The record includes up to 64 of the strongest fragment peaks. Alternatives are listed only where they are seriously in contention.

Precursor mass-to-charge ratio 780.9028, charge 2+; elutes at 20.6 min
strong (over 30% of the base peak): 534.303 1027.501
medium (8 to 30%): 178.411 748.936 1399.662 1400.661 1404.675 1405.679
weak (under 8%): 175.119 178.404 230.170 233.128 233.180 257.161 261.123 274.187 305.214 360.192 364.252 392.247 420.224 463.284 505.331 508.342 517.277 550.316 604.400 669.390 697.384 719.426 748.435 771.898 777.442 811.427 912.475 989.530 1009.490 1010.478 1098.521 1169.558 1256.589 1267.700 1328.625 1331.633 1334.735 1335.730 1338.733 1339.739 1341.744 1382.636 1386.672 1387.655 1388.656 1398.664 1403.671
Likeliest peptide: [TMTpro]-SASFNTDPYVR
Confidence: very strong, 99%
Elemental formula: C63[13C]7H106N16[15N]2O22; Calculated monoisotopic mass: 1559.7905 Da; Precursor mass error: +0.4 ppm; Matched intensity: 59%; Cleavages seen: 9 of 10; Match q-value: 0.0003; Protein: Protein argonaute-2 (AGO2, Q9UKV8); Species: Homo sapiens; Measured neutral mass: 1559.791 Da; Residues whose order the peaks leave open: P8-Y9
Matched peaks:
175.119  y1
233.128  PY-CO internal
257.161  y2-NH3
261.123  PY internal
274.187  y2
305.214  whole tag
360.192  PYV internal
364.252  a1
392.247  b1
420.224  y3-NH3
463.284  b2
517.277  y4-NH3
534.303  y4
550.316  b3
669.390  a4
697.384  b4
771.898  precursor-H2O^2
811.427  b5
912.475  b6
1009.490  b7-H2O
1010.478  b7-NH3
1027.501  b7
1098.521  y9
1169.558  y10

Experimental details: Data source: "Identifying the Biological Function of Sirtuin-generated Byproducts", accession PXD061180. Origin (species): Homo sapiens. The sample: strain: HCT116; material: cell lysate; extract: soluble fraction after 48-58 °C heat gradient; multiplexed treatments: water control, O-acetyl-ADP-ribose, ADP-ribose, nicotinamide, NAD, AMP (1 mM each). Enzyme: trypsin. Spectra were recorded on Orbitrap Fusion Lumos using HCD fragmentation.